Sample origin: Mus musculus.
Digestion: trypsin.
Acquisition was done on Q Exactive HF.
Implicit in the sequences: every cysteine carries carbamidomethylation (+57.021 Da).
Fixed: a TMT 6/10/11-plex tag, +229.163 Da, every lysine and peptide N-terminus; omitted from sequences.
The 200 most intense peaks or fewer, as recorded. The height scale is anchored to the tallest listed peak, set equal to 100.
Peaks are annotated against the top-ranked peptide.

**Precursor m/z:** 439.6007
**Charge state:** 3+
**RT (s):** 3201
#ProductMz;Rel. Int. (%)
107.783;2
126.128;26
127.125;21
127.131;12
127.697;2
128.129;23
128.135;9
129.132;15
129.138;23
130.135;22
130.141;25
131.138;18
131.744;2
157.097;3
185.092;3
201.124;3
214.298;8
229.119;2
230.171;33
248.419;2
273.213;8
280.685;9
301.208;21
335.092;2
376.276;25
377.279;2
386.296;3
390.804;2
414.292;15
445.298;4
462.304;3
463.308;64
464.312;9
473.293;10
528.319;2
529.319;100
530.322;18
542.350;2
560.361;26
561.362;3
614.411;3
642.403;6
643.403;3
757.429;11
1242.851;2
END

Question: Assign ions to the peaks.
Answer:
* 529.319 = b3
* 463.308 = y2
* 230.171 = whole tag
* 560.361 = y3
* 126.128 = reporter ion
* 130.141 = reporter ion
* 376.276 = y1
* 128.129 = reporter ion
* 129.138 = reporter ion
* 130.135 = reporter ion
* 301.208 = b1
* 127.125 = reporter ion
* 131.138 = reporter ion
* 530.322 = b3 13C
* 129.132 = reporter ion
* 414.292 = b2
* 127.131 = reporter ion
* 757.429 = b5
* 280.685 = y3²⁺
* 464.312 = y2 13C
* 128.135 = reporter ion
* 273.213 = a1
* 642.403 = b4
* 445.298 = y2-H2O
* 185.092 = internal PS
* 614.411 = a4
* 643.403 = b4 13C
* 386.296 = a2
* 157.097 = internal PS-CO
* 561.362 = y3 13C
* 201.124 = internal LD-CO
* 377.279 = y1 13C
* 229.119 = internal LD
* 542.350 = y3-H2O

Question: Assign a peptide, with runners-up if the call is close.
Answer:
#1 ALDLDPSK	firm

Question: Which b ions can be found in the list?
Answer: b1, b2, b3, b4 and b5.

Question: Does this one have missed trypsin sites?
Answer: It has none.

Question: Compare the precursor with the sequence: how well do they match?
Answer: Using the theoretical m/z of 439.5990, one obtains an error of +3.8 ppm.